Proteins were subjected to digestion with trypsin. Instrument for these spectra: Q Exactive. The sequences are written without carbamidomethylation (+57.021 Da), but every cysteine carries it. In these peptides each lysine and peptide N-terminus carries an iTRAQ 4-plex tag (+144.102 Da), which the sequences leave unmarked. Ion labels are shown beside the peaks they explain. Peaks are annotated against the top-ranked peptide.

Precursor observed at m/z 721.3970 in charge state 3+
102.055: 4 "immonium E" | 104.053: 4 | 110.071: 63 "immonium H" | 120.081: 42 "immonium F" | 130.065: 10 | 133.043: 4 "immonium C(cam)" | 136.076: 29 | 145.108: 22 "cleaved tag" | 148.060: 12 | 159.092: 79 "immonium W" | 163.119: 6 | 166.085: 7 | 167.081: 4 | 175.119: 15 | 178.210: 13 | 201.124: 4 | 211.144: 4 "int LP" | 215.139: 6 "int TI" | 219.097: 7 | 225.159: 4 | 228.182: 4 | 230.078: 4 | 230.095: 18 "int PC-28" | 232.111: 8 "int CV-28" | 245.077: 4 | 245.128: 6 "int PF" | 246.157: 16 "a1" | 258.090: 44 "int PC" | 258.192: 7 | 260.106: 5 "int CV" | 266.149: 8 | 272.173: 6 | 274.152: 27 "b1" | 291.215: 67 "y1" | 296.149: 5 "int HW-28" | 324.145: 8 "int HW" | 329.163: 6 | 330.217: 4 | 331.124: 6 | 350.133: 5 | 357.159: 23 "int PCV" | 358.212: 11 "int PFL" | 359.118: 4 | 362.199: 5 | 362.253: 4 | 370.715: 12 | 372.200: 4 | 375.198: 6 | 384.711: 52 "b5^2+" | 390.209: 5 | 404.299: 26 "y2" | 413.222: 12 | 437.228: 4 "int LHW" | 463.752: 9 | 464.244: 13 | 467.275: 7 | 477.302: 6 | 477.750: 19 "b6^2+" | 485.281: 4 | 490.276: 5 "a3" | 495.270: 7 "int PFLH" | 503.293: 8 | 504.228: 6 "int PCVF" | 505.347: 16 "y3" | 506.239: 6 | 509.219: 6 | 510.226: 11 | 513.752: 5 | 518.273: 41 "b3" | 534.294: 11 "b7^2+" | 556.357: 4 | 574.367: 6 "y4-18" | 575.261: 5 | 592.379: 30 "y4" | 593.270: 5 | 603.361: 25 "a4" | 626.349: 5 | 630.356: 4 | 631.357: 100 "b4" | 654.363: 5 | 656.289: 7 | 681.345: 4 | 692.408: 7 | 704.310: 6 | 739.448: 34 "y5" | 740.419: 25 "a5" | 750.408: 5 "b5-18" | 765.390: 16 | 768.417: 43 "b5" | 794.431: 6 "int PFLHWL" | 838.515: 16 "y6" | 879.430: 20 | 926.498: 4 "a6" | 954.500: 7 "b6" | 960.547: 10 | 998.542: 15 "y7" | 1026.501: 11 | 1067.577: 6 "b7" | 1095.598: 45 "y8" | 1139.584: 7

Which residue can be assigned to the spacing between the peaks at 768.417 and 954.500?
Difference 186.083, in line with tryptophan (W) (residue mass 186.079).

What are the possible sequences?
EPFLHWLPCVFSTIK (very strong, 99%)